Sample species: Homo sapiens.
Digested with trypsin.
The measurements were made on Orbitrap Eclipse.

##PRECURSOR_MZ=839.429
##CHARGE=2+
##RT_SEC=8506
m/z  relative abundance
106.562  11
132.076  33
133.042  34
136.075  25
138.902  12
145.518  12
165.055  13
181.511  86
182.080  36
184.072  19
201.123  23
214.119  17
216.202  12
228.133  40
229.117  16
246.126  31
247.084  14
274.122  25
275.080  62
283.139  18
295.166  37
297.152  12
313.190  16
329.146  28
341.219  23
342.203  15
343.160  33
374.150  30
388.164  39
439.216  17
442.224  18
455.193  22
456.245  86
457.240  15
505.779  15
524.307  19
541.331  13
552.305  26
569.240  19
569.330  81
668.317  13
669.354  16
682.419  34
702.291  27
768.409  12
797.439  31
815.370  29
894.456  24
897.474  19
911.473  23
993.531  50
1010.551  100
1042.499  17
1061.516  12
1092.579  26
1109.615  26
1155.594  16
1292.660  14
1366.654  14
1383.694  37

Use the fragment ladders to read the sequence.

The precursor, m/z 839.429 with charge state 2+, has neutral mass 1676.843 Da.

Series: y; read from: C-terminus; start: water plus a proton (19.018):
y1 182.080: +163.062 = Y
y2 295.166: +113.086 = L/I
y3 455.193: +160.027 = C(+57.02)
y4 569.240: +114.047 = N
y5 668.317: +99.077 = V
Interval from the last y ion to the full peptide (MH+): 1009.53 = an open gap

b series from the N-terminal end, starting value H+ (1.007):
b2 229.117: +228.110 = a mass that would fit D + L/I, or E + V, or M + P
b3 342.203: +113.086 = L/I
b4 456.245: +114.042 = N
b5 569.330: +113.085 = L/I
b6 682.419: +113.089 = L/I
b7 797.439: +115.020 = D
b8 911.473: +114.034 = N
b9 1010.551: +99.078 = V
b10 1109.615: +99.064 = V
b12 1383.694: +274.079 = a mass that would fit C(+57.02) + N
Spacing between the final b ion and MH+ minus water: 276.15 = a mass that would fit L/I + Y

Together the steps give <228.110>LNLLDNVVNC[Carbamidomethyl]LY, with each open stretch written as its mass. I and L are not distinguished.

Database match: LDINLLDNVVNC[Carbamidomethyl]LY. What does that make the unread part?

228.110 = LD (calculated 228.111)
Calculated mass 1676.844 Da; observed 1676.843 Da.

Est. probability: 99%
Fragment ions:
1010.551 b9
456.245 b4
569.330 b5
275.080 int(NC[Carbamidomethyl])
993.531 b9-NH3
228.133 int(IN)
388.164 int(NC[Carbamidomethyl]L)
1383.694 b12
295.166 y2
182.080 y1
682.419 b6
133.042 immonium C(cam)
343.160 int(DIN)
246.126 int(C[Carbamidomethyl]L-CO)
797.439 b7
374.150 int(VNC[Carbamidomethyl])
329.146 int(DNV)
552.305 b5-NH3
1109.615 b10
1092.579 b10-NH3
136.075 immonium Y
274.122 int(C[Carbamidomethyl]L)
894.456 b8-NH3
911.473 b8
201.123 a2
341.219 int(INL)
455.193 y3
569.240 y4
439.216 b4-NH3
214.119 int(NV)
229.117 b2
313.190 int(NVV)
342.203 b3
1366.654 b12-NH3
247.084 int(NC[Carbamidomethyl]-CO)
668.317 y5
541.331 a5